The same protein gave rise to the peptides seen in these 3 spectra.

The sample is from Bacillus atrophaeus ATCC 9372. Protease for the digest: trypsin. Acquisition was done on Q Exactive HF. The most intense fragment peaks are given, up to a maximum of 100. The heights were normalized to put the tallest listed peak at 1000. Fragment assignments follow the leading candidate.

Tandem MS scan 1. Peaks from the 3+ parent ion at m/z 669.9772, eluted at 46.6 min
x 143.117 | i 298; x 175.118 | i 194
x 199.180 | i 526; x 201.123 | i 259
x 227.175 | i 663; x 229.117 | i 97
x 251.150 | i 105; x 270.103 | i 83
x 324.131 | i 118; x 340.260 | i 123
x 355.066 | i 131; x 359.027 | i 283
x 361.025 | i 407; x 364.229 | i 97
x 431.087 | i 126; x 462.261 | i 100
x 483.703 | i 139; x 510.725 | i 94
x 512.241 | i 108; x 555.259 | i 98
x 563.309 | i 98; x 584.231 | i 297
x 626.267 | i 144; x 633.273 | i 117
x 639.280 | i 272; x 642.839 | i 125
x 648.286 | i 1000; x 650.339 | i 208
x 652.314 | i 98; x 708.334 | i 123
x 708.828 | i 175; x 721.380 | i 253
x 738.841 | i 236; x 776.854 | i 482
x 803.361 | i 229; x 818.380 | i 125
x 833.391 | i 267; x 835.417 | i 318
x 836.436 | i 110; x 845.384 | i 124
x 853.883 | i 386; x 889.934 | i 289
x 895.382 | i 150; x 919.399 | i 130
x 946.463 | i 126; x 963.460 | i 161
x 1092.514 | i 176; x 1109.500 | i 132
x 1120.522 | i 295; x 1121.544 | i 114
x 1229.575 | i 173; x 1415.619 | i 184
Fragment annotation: 175.118 y1 +R; 895.382 y7; 512.241 y8^2 +K; 1120.522 y9 +P; 738.841 y12^2 +NQN; 803.361 y13^2 +E; 853.883 y14^2 +T; 919.399 y15^2 +M; 845.384 y14-NH3^2; 143.117 a2
Peptide candidates:
#1 GLMTENQNPKENSFNER, probability 0.99

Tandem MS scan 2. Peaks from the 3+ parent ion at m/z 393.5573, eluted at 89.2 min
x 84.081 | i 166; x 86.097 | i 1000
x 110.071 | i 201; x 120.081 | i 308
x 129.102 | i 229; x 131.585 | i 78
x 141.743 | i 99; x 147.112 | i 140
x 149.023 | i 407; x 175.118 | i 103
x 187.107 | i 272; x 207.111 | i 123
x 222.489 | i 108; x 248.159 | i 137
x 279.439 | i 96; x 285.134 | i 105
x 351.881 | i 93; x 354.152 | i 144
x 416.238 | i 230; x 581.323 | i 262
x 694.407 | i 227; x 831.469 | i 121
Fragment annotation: 147.112 y1 +K; 248.159 y2 +T; 581.323 y5 +SVF; 694.407 y6 +I; 831.469 y7 +H; 416.238 y7^2; 129.102 y1-H2O; 187.107 SV internal; 285.134 FH internal; 84.081 immonium K-NH3; 86.097 immonium L/I; 110.071 immonium H; 120.081 immonium F
Peptide candidates:
#1 LSFHISVFTK, probability 0.99

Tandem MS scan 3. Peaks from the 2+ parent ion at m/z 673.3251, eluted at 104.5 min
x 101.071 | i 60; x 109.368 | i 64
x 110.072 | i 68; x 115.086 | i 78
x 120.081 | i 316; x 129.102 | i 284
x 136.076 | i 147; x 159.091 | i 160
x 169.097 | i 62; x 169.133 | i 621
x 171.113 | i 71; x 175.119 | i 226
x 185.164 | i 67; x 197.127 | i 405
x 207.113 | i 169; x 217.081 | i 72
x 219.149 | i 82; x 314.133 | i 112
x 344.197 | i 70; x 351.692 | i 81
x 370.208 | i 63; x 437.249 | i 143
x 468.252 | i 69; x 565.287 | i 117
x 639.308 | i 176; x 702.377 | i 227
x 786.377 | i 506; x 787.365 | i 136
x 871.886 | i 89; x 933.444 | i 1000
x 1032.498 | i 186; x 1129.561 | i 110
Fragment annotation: 175.119 y1 +R; 437.249 y3 +YV; 639.308 y5 +SD; 786.377 y6 +F; 933.444 y7 +F; 1129.561 y9 +PV; 565.287 y9^2; 217.081 b2 +TD; 314.133 b3 +P; 169.133 PV-CO internal; 197.127 PV internal; 344.197 PVF internal; 120.081 immonium F; 136.076 immonium Y
Peptide candidates:
#1 TDPVFFSDYVR, probability 0.99

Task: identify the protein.
Lipoprotein component of the germination receptor B (BATR1942_15795, A0ABM5M1Q7).

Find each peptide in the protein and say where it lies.
LSFHISVFTK (269-278), GLMTENQNPKENSFNER (279-295), TDPVFFSDYVR (325-335).

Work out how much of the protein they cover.
The covered part amounts to 38 of 374 residues (10%).